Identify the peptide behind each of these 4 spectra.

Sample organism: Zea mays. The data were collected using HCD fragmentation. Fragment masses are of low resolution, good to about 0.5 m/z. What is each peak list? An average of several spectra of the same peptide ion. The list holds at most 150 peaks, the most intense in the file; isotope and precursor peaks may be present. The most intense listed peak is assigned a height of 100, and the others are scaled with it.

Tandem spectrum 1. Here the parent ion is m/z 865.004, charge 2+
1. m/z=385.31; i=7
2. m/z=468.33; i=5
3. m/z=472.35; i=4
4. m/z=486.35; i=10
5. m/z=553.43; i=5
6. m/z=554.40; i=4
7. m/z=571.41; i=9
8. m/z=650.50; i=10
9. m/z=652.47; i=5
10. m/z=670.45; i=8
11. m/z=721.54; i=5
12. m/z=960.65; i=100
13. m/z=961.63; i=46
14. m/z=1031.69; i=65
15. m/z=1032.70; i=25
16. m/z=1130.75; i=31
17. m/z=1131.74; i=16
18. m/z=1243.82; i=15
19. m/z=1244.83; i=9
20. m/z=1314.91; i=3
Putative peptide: VVDTALVAPAAAPALPPR - highly likely
Monoisotopic mass: 1727.9934 Da
Matched intensity: 95%
Bond coverage: 8 of 17
Marked peaks: 468.33 -> b5-H2O, 486.35 -> b5, 553.43 -> y5, 571.41 -> a6, 650.50 -> y6, 670.45 -> a7, 721.54 -> y7, 960.65 -> y10, 961.63 -> y10 isotope, 1031.69 -> y11, 1032.70 -> y11 isotope, 1130.75 -> y12, 1131.74 -> y12 isotope, 1243.82 -> y13, 1244.83 -> y13 isotope, 1314.91 -> y14

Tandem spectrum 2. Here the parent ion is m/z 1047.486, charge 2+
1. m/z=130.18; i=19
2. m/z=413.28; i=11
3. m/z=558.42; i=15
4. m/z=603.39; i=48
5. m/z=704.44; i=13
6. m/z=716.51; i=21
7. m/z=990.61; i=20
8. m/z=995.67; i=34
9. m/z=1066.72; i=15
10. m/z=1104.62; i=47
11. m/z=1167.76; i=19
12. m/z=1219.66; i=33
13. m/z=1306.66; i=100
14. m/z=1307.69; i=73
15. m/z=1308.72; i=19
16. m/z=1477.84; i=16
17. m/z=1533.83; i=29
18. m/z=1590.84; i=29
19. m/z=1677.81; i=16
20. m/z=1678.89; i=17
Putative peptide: VTESSGGGLSDNC(cam)NIDDIIK - highly likely
Monoisotopic mass: 2092.9583 Da
Matched intensity: 76%
Bond coverage: 9 of 19
Marked peaks: 130.18 -> y1-NH3, 603.39 -> y5, 716.51 -> y6, 990.61 -> y8, 1104.62 -> y9, 1219.66 -> y10, 1306.66 -> y11, 1307.69 -> y11 isotope, 1533.83 -> y14, 1590.84 -> y15, 1677.81 -> y16, 1678.89 -> y16 isotope

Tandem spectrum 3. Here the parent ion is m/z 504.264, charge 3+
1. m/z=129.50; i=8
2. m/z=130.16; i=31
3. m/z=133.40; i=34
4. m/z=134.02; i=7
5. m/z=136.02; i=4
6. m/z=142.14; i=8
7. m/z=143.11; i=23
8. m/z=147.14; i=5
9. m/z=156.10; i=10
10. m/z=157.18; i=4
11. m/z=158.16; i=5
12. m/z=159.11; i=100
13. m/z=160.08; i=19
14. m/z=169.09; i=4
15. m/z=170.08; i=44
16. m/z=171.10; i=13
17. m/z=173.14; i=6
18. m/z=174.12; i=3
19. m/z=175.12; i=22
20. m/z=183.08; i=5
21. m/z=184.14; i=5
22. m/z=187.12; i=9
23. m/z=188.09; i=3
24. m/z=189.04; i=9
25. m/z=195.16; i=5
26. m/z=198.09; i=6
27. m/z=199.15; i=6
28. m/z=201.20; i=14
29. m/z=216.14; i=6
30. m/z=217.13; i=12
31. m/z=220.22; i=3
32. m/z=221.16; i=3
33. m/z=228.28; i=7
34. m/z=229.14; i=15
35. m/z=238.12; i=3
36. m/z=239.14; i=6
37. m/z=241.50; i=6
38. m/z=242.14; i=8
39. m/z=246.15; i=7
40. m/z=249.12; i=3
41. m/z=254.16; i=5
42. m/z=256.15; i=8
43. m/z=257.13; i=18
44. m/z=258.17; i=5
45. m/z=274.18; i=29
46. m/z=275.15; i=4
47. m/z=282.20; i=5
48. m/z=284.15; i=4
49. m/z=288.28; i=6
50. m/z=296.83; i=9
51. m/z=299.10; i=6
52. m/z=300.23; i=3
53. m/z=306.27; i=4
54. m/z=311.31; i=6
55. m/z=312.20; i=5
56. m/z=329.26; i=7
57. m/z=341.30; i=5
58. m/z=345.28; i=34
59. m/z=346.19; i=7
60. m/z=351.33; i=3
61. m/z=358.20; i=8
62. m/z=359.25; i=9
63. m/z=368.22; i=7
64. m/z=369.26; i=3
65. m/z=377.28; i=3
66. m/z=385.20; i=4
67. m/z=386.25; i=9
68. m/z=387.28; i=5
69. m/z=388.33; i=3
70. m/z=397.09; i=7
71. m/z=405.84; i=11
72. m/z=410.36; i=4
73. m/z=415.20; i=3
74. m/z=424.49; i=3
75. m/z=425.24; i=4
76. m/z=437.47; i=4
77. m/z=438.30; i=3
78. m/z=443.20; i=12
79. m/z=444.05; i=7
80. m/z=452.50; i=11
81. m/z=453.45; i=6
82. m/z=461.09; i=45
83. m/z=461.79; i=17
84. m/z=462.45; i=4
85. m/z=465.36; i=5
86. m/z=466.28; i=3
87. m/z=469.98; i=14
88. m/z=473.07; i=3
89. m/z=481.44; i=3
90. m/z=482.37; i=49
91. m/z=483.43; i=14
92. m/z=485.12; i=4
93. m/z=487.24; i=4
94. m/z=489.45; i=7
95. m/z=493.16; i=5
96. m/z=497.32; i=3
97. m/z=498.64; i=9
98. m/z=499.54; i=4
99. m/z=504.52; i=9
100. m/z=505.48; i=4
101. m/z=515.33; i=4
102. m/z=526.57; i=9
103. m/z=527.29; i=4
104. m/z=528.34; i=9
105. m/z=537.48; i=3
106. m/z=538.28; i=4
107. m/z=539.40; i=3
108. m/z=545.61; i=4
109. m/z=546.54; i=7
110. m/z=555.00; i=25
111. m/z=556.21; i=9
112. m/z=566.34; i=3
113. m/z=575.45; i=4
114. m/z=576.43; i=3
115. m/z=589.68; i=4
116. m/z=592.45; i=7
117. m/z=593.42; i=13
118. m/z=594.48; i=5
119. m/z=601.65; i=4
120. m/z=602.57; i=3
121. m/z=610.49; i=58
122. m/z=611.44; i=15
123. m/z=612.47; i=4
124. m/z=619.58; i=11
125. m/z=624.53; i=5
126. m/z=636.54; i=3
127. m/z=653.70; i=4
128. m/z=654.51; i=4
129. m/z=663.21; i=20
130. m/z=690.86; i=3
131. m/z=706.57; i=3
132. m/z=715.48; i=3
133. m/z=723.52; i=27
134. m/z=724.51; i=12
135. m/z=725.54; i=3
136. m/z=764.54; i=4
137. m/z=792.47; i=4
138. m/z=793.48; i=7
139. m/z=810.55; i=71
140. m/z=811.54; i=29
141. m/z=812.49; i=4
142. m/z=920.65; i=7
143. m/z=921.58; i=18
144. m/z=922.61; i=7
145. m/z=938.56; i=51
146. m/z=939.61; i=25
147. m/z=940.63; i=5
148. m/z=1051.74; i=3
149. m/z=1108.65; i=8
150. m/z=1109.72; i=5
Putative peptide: WSEGIQSLQHGIR - almost certain
Monoisotopic mass: 1509.7688 Da
Matched intensity: 47%
Bond coverage: 12 of 12
Marked peaks: 159.11 -> imm. W, 175.12 -> y1, 242.14 -> y6³⁺ or y4²⁺, 246.15 -> a2, 256.15 -> b2-H2O, 274.18 -> b2, 288.28 -> y2, 345.28 -> y3, 405.84 -> y7²⁺, 469.98 -> y8²⁺, 482.37 -> y4, 483.43 -> y4 isotope, 498.64 -> p-H2O³⁺, 526.57 -> y9²⁺, 555.00 -> y10²⁺, 593.42 -> y5-NH3, 594.48 -> y5-NH3 isotope, 610.49 -> y5, 611.44 -> y5 isotope, 619.58 -> y11²⁺, 663.21 -> y12²⁺, 723.52 -> y6, 724.51 -> y6 isotope, 810.55 -> y7, 811.54 -> y7 isotope, 921.58 -> y8-NH3, 922.61 -> y8-NH3 isotope, 938.56 -> y8, 939.61 -> y8 isotope, 1051.74 -> y9, 1108.65 -> y10, 1109.72 -> y10 isotope

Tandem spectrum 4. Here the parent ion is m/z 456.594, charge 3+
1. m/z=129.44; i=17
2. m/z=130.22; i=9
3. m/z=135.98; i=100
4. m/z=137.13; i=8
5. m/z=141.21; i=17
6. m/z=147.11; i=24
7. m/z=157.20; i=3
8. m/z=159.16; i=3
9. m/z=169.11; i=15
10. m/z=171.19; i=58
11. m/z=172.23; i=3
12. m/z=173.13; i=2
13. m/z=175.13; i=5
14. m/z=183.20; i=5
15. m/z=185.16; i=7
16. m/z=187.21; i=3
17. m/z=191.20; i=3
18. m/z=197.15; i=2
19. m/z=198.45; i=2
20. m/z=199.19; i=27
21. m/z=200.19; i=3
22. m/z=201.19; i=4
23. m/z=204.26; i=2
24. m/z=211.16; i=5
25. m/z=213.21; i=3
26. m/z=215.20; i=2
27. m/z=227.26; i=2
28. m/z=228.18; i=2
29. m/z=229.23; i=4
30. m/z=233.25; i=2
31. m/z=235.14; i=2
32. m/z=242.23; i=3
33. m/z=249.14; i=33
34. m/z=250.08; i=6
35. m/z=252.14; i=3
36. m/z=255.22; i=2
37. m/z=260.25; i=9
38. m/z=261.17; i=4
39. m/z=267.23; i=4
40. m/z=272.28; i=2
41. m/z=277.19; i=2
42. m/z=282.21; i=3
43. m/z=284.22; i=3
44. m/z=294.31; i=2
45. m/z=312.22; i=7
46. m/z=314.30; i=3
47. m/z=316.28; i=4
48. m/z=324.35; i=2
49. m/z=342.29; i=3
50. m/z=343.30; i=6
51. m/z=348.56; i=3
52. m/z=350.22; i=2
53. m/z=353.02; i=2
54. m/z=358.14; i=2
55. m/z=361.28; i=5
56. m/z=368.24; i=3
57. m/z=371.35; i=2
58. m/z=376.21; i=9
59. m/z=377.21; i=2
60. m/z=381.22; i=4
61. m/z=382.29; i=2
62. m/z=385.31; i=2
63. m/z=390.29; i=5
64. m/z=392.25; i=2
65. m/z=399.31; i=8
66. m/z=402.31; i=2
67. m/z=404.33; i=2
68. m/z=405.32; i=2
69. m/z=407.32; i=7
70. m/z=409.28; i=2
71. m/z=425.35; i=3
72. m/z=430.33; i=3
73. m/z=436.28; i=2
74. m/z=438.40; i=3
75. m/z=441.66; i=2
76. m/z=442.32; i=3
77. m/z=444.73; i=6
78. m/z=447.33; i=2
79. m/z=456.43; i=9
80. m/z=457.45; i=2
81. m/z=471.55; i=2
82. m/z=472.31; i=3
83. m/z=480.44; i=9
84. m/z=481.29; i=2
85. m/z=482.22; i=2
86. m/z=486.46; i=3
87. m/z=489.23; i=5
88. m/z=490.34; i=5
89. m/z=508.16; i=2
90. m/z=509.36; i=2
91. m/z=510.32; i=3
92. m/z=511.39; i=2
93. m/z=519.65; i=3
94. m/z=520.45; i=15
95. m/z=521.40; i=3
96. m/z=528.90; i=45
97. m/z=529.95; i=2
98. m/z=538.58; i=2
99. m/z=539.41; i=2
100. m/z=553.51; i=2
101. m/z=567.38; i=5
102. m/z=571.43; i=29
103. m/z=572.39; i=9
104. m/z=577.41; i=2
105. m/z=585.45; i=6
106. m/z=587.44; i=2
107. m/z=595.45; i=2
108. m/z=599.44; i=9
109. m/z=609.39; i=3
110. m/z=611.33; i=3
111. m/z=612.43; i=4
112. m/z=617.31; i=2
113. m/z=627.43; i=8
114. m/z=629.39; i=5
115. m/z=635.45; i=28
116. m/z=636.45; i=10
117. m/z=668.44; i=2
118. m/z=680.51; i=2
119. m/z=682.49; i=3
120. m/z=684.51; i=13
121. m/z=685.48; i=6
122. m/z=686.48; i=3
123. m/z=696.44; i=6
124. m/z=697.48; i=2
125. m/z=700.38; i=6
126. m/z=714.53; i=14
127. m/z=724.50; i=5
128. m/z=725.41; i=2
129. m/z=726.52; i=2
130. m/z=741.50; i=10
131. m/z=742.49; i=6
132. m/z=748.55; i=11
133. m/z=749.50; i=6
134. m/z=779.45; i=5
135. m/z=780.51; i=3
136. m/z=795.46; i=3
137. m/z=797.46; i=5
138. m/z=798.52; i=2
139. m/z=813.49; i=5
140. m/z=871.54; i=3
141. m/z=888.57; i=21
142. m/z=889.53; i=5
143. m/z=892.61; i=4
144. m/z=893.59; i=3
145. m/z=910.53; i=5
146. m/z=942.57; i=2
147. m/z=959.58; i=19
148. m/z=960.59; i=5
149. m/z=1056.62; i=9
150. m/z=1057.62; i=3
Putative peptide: VVLPAFNHETIK - almost certain
Monoisotopic mass: 1366.7609 Da
Matched intensity: 27%
Bond coverage: 8 of 11
Marked peaks: 147.11 -> y1, 171.19 -> a2, 199.19 -> b2, 260.25 -> y2, 312.22 -> b3, 343.30 -> y3-H2O, 361.28 -> y3, 480.44 -> y8²⁺ or b5, 490.34 -> y4, 528.90 -> y9²⁺, 741.50 -> y6 or b7, 888.57 -> y7, 889.53 -> y7 isotope, 959.58 -> y8, 960.59 -> y8 isotope, 1056.62 -> y9, 1057.62 -> y9 isotope